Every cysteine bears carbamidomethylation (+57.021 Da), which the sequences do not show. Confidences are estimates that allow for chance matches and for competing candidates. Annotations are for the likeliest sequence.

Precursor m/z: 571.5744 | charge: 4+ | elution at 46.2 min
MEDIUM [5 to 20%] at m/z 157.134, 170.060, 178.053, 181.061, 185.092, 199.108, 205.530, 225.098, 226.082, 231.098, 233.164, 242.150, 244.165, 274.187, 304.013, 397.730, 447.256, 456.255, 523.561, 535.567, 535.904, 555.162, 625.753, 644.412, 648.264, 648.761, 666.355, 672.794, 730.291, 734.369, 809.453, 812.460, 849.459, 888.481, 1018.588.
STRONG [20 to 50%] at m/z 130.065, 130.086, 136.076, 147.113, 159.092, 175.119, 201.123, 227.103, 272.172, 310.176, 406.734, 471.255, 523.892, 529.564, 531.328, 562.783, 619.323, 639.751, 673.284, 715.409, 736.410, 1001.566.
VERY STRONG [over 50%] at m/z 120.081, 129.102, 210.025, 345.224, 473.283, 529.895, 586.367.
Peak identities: [(175.12, "y1"), (274.19, "y2"), (345.22, "y3"), (473.28, "y4"), (586.37, "y5"), (715.41, "y6"), (812.46, "y7"), (406.73, "y7^2"), (531.33, "b5"), (644.41, "b6"), (888.48, "b8"), (1001.57, "b9"), (736.41, "b14^2"), (849.46, "b16^2"), (456.26, "y4-NH3"), (397.73, "y7-H2O^2"), (120.08, "F immonium")]
Best match: KFGVVLDEIKPSSAPELQAVR
Chance of being right: 99%
Next best: none
Mods: none
Precursor mass error: +2.2 ppm
Explained intensity: 34%
Backbone bonds with an ion: 11 of 20
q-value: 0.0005
From protein: Coatomer subunit epsilon (COPE, O14579)
Protein positions: 65-85
Neutral mass: 2282.268 Da
Order taken from the database: K1-V5, D7-E8, K10-A14

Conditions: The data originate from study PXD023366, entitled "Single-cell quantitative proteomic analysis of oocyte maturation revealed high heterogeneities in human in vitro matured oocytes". Sample: Homo sapiens. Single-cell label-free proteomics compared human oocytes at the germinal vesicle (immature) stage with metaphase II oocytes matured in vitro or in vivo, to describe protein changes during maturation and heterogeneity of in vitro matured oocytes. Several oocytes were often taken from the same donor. Sample details: material: oocyte (single cell); time: metaphase II; treatment: in vivo maturation. The peptides result from digestion with trypsin. The mass spectrometer used was Q Exactive HF, with HCD as the fragmentation method.